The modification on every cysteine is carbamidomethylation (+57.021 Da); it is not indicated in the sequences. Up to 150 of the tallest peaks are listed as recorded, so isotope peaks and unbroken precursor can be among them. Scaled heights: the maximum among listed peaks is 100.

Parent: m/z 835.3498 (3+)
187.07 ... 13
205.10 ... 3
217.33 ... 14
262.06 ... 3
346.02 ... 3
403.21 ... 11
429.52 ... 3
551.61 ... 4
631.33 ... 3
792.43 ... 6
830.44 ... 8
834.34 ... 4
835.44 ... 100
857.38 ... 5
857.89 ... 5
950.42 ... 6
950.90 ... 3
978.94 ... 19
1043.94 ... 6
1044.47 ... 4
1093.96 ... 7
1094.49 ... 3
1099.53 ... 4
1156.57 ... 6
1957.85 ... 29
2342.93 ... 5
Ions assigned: 403.21 (y3 +PMR) | 830.44 (y7) | 1099.53 (y10 +GPD) | 1156.57 (y11 +G) | 857.38 (y16++) | 950.42 (y18++ +GE) | 978.94 (y19++ +G) | 1093.96 (y21++ +TE) | 187.07 (b2 +GE)
Leading candidate: GEMTEGGEGEENQGGPDQGNKPMR
Match probability: 90%
Modifications: none; Theoretical neutral mass: 2503.0340 Da; Error: -2.6 ppm; Bond coverage: 9 of 23; Protein: Y-box-binding protein 1 (ybx1, B5DE31); Species: Danio rerio; Neutral mass: 2503.028 Da; Order not fixed by the main ion series: G1-E2, T4-E5, G7-E8, G9-Q13, G15-D17, Q18-K21, P22-R24

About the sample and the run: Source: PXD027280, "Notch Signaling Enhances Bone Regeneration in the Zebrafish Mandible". In terms of species, the sample is from Danio rerio. The sample was digested using trypsin. The instrument in this experiment was Q Exactive HF. The peak lists were processed by MaxQuant, which moves fragments of known charge to their 1+ m/z.